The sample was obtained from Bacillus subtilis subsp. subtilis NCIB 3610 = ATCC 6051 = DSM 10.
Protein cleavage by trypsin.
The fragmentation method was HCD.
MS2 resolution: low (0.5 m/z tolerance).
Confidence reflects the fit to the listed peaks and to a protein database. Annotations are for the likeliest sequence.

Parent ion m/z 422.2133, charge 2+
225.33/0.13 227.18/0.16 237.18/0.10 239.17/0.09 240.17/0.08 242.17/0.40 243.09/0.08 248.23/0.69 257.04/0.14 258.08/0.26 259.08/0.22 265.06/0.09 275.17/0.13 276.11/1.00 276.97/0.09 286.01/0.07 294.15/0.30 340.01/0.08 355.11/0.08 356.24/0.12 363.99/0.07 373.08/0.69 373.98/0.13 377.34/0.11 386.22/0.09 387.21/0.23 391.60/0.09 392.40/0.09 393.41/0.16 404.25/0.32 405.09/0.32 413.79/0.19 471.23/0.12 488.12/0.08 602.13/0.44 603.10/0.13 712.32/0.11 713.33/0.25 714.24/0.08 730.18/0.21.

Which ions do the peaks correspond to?
242.17	b2
258.08	y2-H2O
276.11	y2
355.11	y3-H2O
356.24	b3
373.08	y3
373.98	y3 iso1
471.23	b4
488.12	y4
602.13	y5
603.10	y5 iso1
712.32	y6-H2O
713.33	y6-NH3
714.24	y6-NH3 iso1
730.18	y6

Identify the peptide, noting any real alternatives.
LQNDPEK, secure, 99%